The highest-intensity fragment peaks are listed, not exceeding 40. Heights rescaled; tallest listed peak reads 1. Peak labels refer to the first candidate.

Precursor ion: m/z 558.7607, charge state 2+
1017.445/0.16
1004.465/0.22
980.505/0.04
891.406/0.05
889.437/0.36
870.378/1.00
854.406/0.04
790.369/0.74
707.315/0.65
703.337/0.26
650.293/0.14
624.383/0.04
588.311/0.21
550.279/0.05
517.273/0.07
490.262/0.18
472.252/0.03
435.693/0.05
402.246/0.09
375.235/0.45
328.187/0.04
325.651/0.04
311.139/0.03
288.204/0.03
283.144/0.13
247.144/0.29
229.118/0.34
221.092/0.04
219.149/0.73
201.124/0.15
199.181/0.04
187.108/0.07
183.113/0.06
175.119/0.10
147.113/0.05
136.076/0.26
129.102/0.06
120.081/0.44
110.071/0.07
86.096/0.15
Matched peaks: 175.119 y1+, 288.204 y2+, 375.235 y3+, 490.262 y4+, 650.293 y5+, 325.651 y5++, 707.315 y6+, 870.378 y7+, 435.693 y7++, 1017.445 y8+, 247.144 b2+, 472.252 y4-H2O+, 219.149 a2+, 183.113 SL-H2O internal, 201.124 SL internal, 221.092 YG internal, 283.144 FY-CO internal, 311.139 FY internal, 86.096 imm(L/I), 120.081 imm(F), 136.076 imm(Y)
Best match: VFYGC(+57.02)N(+0.98)SLR
Est. probability: 99%
Modifications: carbamidomethylation on C5 and deamidation on N6
Molecular formula: C49H73N13O15S
Monoisotopic mass: 1115.5070 Da
Share of listed intensity explained: 64%
Cleavages seen: 8 of 8
Precursor neutral mass: 1115.507 Da

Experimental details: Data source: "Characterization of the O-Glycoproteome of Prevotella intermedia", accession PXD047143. Species of origin: Prevotella intermedia ATCC 25611 = DSM 20706. Conditions of this sample: strain: ATCC 25611. Proteins were subjected to digestion with trypsin. Instrument for these spectra: Orbitrap Fusion Lumos.